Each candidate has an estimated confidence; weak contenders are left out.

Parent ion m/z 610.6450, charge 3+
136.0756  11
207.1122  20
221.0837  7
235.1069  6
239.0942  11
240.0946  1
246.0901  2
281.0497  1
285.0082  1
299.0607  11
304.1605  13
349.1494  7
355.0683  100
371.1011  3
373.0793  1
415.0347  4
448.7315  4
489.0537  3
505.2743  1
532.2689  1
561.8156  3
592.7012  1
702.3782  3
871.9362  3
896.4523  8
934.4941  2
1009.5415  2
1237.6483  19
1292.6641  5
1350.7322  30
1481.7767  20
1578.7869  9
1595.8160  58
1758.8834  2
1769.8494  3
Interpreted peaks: 136.0756 (Y immonium); 207.1122 (a2); 235.1069 (b2); 246.0901 (internal NM); 304.1605 (y2); 349.1494 (b3); 448.7315 (y7^2); 505.2743 (y8^2); 532.2689 (y4); 561.8156 (y9^2); 702.3782 (y6); 896.4523 (y7); 1009.5415 (y8); 1237.6483 (y10); 1350.7322 (y11); 1481.7767 (y12); 1578.7869 (y13-NH3); 1595.8160 (y13); 1758.8834 (y14)
Candidate: AYNMLDIIH(+57.02)AVIDER (probable)
Formula: C80H128N22O25S
Calculated monoisotopic mass: 1828.9142 Da
Share of listed intensity explained: 58%
Backbone bonds with an ion: 11 of 14
Source protein: Propionyl-CoA carboxylase beta chain, mitochondrial (Pccb, Q99MN9)
Species: Mus musculus
Precursor neutral mass: 1828.913 Da

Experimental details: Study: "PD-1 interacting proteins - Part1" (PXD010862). The sample comes from Mus musculus. Sample details: material: CD4+ effector T cells; extract: Strep-Tactin affinity purification of PD-1 complexes. Digestion protease: trypsin. The peptides were measured on Orbitrap Fusion Lumos. Fragment m/z values are singly charged equivalents where a charge could be assigned, and as recorded otherwise.